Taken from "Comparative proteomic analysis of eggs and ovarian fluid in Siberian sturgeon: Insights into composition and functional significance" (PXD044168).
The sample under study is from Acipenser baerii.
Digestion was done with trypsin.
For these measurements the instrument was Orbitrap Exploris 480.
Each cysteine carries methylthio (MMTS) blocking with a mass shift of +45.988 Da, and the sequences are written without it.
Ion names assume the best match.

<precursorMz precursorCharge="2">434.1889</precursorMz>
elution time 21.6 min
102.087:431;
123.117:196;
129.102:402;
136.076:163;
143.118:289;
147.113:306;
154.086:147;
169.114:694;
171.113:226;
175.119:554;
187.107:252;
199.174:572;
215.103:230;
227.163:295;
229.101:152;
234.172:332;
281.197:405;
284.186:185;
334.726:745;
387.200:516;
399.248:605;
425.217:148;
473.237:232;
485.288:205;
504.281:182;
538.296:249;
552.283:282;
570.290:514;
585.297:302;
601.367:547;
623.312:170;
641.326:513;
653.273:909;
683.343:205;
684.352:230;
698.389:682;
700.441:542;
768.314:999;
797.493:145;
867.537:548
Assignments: y_1 = 175.12, y_4 = 504.28, y_5 = 653.27, b_2 = 215.10, a_2 = 187.11
Match: VDCTVER (0.99)
Molecular formula: C33H58N10O13S2
Error: +0.7 ppm
Share of listed intensity explained: 14%
Bond coverage: 3 of 6
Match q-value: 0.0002
Order not fixed by the main ion series: V1-D2, T4-E6